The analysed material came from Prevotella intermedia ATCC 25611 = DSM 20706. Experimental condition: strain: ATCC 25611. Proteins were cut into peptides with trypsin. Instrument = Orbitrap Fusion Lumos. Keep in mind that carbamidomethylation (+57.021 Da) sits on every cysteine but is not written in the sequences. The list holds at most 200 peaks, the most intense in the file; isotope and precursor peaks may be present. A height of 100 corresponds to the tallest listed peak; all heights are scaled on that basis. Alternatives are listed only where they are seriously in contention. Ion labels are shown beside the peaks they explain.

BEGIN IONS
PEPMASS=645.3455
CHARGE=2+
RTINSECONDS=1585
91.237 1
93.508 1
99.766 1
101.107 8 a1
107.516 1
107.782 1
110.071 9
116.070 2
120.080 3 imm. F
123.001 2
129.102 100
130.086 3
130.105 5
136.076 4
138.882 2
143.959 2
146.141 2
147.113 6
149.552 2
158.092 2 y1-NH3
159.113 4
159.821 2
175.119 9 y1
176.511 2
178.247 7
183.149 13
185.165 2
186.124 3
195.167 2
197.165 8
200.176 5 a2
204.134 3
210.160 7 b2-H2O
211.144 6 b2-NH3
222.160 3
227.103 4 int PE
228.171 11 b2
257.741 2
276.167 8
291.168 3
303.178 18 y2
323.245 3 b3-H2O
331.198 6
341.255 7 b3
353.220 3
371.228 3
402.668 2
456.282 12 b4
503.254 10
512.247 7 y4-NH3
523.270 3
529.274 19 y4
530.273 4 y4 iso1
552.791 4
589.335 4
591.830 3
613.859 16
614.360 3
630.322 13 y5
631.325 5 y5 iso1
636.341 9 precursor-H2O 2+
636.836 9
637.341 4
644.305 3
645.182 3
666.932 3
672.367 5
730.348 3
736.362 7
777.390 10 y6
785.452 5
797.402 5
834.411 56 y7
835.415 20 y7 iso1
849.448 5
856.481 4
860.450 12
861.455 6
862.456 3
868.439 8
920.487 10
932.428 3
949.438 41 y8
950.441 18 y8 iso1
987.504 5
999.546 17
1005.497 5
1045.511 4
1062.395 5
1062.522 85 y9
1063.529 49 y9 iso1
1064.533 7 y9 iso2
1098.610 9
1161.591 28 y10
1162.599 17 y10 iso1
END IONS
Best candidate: KVLDGFTPEQR - 0.99
PTMs: none
Formula: C57H92N16O18
Theoretical neutral mass: 1288.6776 Da
Precursor mass error: -0.9 ppm
Backbone bonds with an ion: 9 of 10
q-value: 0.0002
Observed mass: 1288.676 Da